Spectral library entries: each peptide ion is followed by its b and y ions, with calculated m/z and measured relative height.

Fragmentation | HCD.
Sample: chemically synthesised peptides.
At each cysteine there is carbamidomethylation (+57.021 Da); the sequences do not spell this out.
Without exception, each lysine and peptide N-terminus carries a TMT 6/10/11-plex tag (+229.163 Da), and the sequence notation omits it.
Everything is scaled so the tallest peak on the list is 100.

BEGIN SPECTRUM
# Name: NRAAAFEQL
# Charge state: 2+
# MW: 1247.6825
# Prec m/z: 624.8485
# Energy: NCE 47
          m/z    intensidad    asignación
      132.102            94            y1
      260.160            11            y2
      321.698            81          b4++
      344.213            53            b1
      357.216           100          b5++
      430.751            69          b6++
      495.272            72          b7++
      500.314            36            b2
      559.301            14          b8++
      571.351            17            b3
      642.388            42            b4
      713.426            67            b5
      860.494            25            b6
      989.537            25            b7
END SPECTRUM

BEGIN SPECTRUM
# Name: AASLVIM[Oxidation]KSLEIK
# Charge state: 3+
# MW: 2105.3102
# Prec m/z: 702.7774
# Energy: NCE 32
          m/z    intensidad    asignación
      301.207            38            b1
      372.244            38            b2
      376.276           100            y1
      459.276            25            b3
      489.360            75            y2
      572.361            38            b4
      588.392            38          y6++
      618.402            50            y3
      644.907            38          b8++
      661.910            25          y7++
      671.429            88            b5
      688.423            50          b9++
      718.452            50          y8++
      731.486            38            y4
      744.965            25         b10++
      767.986            25          y9++
      784.513            25            b6
      809.486            62         b11++
      824.528            12         y10++
      866.028            38         b12++
      868.044            38         y11++
      903.562            50         y12++
END SPECTRUM

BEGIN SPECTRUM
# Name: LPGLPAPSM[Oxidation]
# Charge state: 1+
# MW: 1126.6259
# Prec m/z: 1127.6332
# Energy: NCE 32
          m/z    intensidad    asignación
      166.053             3            y1
      253.085             4            y2
      343.254            69            b1
      350.138            51            y3
      421.175             5            y4
      440.307             4            b2
      497.328            29            b3
      518.228            39            y5
      610.413           100            b4
      631.312             4            y6
      707.465             7            b5
      778.502            35            b6
      785.386            28            y8
      962.587             4            b8
END SPECTRUM

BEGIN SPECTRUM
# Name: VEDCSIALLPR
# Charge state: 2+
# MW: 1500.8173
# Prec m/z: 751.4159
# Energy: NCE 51
          m/z    intensidad    asignación
      175.119            72            y1
      272.172            52            y2
      329.239            53            b1
      385.256             8            y3
      458.281            45            b2
      498.340             5            y4
      569.377             5            y5
      573.308           100            b3
      682.461             2            y6
      733.339            55            b4
      769.493             2            y7
      820.371            75            b5
      929.524             5            y8
      933.455            13            b6
     1004.492             5            b7
END SPECTRUM

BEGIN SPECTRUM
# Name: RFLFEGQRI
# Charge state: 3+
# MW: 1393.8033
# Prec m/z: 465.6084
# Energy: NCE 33
          m/z    intensidad    asignación
      132.102            15            y1
      193.639            30          b1++
      267.173            13          b2++
      288.203             5            y2
      323.716            19          b3++
      375.201             6          y6++
      386.271             7            b1
      397.250            19          b4++
      416.262            10            y3
      461.771            73          b5++
      473.283           100            y4
      490.282            37          b6++
      554.311            64          b7++
      602.326            78            y5
      646.424             3            b3
      749.394            38            y6
      862.478             7            y7
      979.556             3            b6
     1009.547             4            y8
END SPECTRUM

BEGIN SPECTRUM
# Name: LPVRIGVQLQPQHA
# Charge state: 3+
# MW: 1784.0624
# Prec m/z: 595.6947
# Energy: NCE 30
          m/z    intensidad    asignación
      227.114            54            y2
      343.254            10            b1
      348.242             2          b4++
      355.172             1            y3
      452.225            17            y4
      482.829             3          b7++
      546.858            16          b8++
      603.400            20          b9++
      667.430           100         b10++
      693.368             1            y6
      715.956             5         b11++
      721.915             5         y13++
      779.985            88         b12++
     1205.793             1            b9
     1333.852             2           b10
END SPECTRUM

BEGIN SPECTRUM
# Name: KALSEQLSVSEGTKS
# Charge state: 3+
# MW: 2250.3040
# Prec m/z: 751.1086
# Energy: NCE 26
          m/z    intensidad    asignación
      386.278             1          b3++
      463.308             1            y2
      494.316             3          b5++
      558.345             9          b6++
      564.355             1            y3
      614.887            10          b7++
      621.377             6            y4
      658.403            10          b8++
      707.937             5          b9++
      750.419             3            y5
      751.453           100         b10++
      815.974             2         b11++
      837.452             7            y6
      936.520             2            y7
     1023.552             3            y8
END SPECTRUM